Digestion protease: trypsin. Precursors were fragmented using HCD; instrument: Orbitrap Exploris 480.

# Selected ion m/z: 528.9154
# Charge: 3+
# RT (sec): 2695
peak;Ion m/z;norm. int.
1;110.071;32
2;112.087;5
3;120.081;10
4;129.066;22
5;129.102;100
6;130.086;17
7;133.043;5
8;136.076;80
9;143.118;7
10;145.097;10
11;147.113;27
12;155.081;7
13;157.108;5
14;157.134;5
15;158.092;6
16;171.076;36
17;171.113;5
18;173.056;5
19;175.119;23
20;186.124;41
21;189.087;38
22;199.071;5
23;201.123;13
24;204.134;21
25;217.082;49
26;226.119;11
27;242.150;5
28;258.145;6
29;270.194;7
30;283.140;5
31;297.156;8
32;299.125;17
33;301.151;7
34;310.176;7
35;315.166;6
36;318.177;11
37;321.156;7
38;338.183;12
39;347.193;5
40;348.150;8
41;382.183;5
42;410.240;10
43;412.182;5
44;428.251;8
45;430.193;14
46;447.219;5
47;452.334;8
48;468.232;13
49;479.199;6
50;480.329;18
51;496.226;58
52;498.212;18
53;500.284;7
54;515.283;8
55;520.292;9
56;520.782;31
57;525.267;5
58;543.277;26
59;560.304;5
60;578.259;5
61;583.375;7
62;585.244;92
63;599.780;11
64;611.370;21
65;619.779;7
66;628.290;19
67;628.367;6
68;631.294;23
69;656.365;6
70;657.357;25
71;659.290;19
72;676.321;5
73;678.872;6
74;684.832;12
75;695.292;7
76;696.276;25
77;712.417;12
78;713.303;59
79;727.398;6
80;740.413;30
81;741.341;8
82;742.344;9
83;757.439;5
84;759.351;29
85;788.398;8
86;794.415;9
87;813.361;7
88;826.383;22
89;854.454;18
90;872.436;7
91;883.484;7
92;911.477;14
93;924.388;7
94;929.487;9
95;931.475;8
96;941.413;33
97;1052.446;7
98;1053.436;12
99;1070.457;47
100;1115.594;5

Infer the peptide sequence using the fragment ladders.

For the precursor at m/z 528.9154 in charge state 3+, the neutral mass is 1583.724 Da.

Reading from the C-terminal end, the y series starts at water plus a proton (19.018):
y1 175.119: +156.101 = R
y2 338.183: +163.064 = Y
y3 498.212: +160.029 = C(+57.02)
y4 585.244: +87.032 = S
y5 713.303: +128.059 = Q
y6 826.383: +113.080 = L/I
y7 941.413: +115.030 = D
y8 1070.457: +129.044 = E
How far from the last y ion to MH+? 514.27 = a gap (residues unknown)

Starting from a proton (1.007), the b series reads from the N-terminus:
b2 217.082: +216.075 = a mass that would fit D + T, or E + S
b(n) 515.283: +298.201 = a gap (residues unknown)
b(n) 759.351: +244.068 = a mass that would fit D + E
b(n) 872.436: +113.085 = L/I

What the steps support is [gap 216.075][gap 298.201]EDLQSC[+57.0215]YR; they leave the rest open. Each L may be isoleucine.

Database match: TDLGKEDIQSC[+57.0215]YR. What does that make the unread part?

The gap of 216.075 is TD, calculated 216.075.
The gap of 298.201 is LGK, calculated 298.200.
Peptide mass: 1583.725 Da (calculated).

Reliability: 99%
Peak identities: {"585.244": "y4", "136.076": "immonium Y", "713.303": "y5", "217.082": "b2", "1070.457": "y8", "186.124": "int GK", "189.087": "a2", "941.413": "y7", "759.351": "b7", "696.276": "y5-NH3", "175.119": "y1", "826.383": "y6", "628.290": "y10++", "498.212": "y3", "430.193": "int GKED", "684.832": "y11++", "338.183": "y2", "1053.436": "y8-NH3", "599.780": "y9++", "742.344": "y12++", "428.251": "int LGKE", "741.341": "b7-H2O", "297.156": "int GKE-H2O", "348.150": "y5-H2O++", "515.283": "b5", "695.292": "y5-H2O", "924.388": "y7-NH3", "321.156": "y2-NH3", "872.436": "b8", "619.779": "y10-NH3++", "1052.446": "y8-H2O", "143.118": "int LG-CO", "315.166": "int GKE", "258.145": "b5++", "158.092": "y1-NH3", "171.113": "int LG", "676.321": "y11-NH3++", "112.087": "immonium R-NH3", "199.071": "b2-H2O", "133.043": "immonium C(cam)", "157.108": "y1-H2O", "242.150": "int IQ"}